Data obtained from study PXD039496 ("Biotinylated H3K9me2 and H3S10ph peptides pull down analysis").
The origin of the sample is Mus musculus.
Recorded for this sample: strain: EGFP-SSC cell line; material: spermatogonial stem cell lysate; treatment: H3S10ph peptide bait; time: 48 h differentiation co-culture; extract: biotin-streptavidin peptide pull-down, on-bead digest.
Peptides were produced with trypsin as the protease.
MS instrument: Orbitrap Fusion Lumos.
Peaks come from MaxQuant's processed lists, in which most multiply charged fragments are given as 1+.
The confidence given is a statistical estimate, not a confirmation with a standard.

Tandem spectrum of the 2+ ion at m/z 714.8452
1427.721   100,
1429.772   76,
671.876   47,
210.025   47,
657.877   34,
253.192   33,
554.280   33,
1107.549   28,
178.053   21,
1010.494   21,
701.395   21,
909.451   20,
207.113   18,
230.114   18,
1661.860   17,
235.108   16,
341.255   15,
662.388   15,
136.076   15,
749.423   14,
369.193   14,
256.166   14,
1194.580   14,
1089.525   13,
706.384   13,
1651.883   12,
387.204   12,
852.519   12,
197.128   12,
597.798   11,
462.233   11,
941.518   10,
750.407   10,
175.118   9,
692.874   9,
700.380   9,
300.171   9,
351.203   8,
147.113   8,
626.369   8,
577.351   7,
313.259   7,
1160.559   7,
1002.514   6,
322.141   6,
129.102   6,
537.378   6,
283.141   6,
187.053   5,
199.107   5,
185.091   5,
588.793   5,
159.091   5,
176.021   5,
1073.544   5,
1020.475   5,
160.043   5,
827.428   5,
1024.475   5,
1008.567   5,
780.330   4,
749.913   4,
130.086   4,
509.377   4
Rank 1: AYSPTC(+57.02)SPTLGFK
How sure: 0.99
PTMs: carbamidomethylation on C6; Formula: C64H97N15O20S; Error: +0.2 ppm; From protein: Transcription factor Gibbin (Ahdc1, Q6PAL7); Location: 1390-1402; Species: Mus musculus
Peak annotations:
y1-H2O	129.10
y1-NH3	130.09
Imm-Y	136.08
y1	147.11
a2	207.11
b2	235.11
b3	322.14
y3	351.20
y10²⁺	554.28
y11-H2O²⁺	588.79
y11²⁺	597.80
y6	662.39
y7	749.42
y8	909.45
y9	1010.49
y10	1107.55
y11	1194.58